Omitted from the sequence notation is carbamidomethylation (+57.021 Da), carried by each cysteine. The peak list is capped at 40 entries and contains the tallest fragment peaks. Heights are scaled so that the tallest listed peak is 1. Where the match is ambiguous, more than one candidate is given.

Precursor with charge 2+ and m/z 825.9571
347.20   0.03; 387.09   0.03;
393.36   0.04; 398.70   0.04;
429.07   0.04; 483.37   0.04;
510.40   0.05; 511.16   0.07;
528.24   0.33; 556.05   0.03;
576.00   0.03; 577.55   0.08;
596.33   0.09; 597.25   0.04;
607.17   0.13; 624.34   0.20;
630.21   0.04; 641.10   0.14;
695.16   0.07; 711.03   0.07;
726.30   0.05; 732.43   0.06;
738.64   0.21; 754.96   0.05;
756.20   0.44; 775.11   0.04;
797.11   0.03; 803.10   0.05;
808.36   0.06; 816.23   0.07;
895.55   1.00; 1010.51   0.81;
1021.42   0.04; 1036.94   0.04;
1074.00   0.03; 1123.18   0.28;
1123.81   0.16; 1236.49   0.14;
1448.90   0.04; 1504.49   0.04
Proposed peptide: DANNLIDPPAAVSLLK
Estimated confidence: probable
Mass error: +0.5 ppm
Matched intensity: 66%
Cleavages seen: 6 of 15
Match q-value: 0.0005
Annotation: 630.21 y6; 895.55 y9; 1010.51 y10; 1123.81 y11; 1236.49 y12; 528.24 b5; 641.10 b6; 756.20 b7; 1021.42 b10; 1504.49 b15; 511.16 b5-NH3; 624.34 b6-NH3; 387.09 a4

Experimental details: This one is from Oryza sativa. Conditions of this sample: material: undifferentiated cultured cells; extract: tryptic digest; fraction: SCX fraction 1. Proteins were digested with trypsin. Instrument of acquisition: LTQ Orbitrap. Low-resolution MS/MS; allow 0.5 m/z on fragment masses.